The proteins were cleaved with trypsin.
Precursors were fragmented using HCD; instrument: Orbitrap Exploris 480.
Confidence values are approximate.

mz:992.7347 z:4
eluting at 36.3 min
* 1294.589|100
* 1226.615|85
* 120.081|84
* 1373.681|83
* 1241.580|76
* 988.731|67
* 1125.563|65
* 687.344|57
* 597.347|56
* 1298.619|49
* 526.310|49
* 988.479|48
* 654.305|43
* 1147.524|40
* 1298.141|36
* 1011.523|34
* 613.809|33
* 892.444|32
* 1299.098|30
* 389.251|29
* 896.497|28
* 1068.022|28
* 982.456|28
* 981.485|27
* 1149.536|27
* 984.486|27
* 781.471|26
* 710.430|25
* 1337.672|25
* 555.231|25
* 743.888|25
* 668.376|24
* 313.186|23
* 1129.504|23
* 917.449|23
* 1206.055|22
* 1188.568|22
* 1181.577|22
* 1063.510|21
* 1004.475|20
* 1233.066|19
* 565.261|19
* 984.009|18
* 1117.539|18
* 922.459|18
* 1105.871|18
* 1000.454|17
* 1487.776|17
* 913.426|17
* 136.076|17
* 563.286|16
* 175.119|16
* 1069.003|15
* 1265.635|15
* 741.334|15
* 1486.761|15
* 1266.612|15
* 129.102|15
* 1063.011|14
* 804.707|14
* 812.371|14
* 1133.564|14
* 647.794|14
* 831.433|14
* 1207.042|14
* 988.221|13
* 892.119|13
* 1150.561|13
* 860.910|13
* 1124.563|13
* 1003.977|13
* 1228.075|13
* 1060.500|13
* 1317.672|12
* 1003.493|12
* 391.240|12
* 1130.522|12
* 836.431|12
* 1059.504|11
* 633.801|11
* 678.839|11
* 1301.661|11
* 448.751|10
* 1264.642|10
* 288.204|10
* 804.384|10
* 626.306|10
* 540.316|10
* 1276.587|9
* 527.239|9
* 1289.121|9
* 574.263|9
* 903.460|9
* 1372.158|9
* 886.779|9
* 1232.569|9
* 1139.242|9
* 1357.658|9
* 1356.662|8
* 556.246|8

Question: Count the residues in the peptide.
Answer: Residue count: 39.

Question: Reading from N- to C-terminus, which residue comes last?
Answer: Arginine [R].

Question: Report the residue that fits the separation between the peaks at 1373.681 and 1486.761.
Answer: gap=113.080; residue=leucine or isoleucine (L/I); residue mass=113.084

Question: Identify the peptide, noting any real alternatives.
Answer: AGTMGHVSATSFFPSKNLGAYGDGGAIFTNDDALAHTLR (confidence 0.99)

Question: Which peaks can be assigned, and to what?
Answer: 120.081 immonium F, 136.076 immonium Y, 175.119 y1, 288.204 y2, 313.186 PSK internal, 389.251 y3, 391.240 y7²⁺, 448.751 y8²⁺, 526.310 y4, 527.239 a6, 540.316 PSKNL internal, 555.231 b6, 563.286 y10²⁺, 565.261 b12-H2O²⁺, 574.263 b12²⁺, 597.347 y5, 613.809 y11²⁺, 626.306 a7, 647.794 b13²⁺, 654.305 b7, 678.839 y12-NH3²⁺, 687.344 y12²⁺, 710.430 y6, 741.334 b8, 743.888 y13²⁺, 781.471 y7, 804.384 b25³⁺, 812.371 b9, 836.431 y16²⁺, 860.910 b17²⁺, 892.119 y26³⁺, 896.497 y8, 913.426 b10, 917.449 b18²⁺, 922.459 y18²⁺, 981.485 b20²⁺, 982.456 b11-H2O, 988.221 parent-H2O⁴⁺, 988.479 parent-NH3⁴⁺, 988.731 parent-NH3⁴⁺ 13C, 1000.454 b11, 1003.977 y19²⁺, 1004.475 y19²⁺ 13C, 1011.523 y9, 1059.504 y21-NH3²⁺, 1063.011 b21²⁺, 1063.510 b21²⁺ 13C, 1068.022 y21²⁺, 1124.563 y22²⁺, 1125.563 y10, 1129.504 b12-H2O, 1147.524 b12, 1181.577 y23²⁺, 1206.055 b25²⁺, 1226.615 y11, 1232.569 b26-H2O²⁺, 1233.066 b26-NH3²⁺, 1241.580 b26²⁺, 1276.587 b13-H2O, 1289.121 y25²⁺, 1294.589 b13, 1337.672 y26²⁺, 1356.662 y12-NH3, 1357.658 y12-NH3 13C, 1373.681 y12, 1486.761 y13, 1487.776 y13 13C

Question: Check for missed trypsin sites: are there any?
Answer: 1, after K16.

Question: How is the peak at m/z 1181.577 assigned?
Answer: m/z 1181.577 corresponds to y23²⁺, i.e. the last 23 residues (NLGAYGDGGAIFTNDDALAHTLR), charge 2+.

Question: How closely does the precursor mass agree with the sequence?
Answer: That is an error of +3.5 ppm, since the calculated m/z is 992.7313.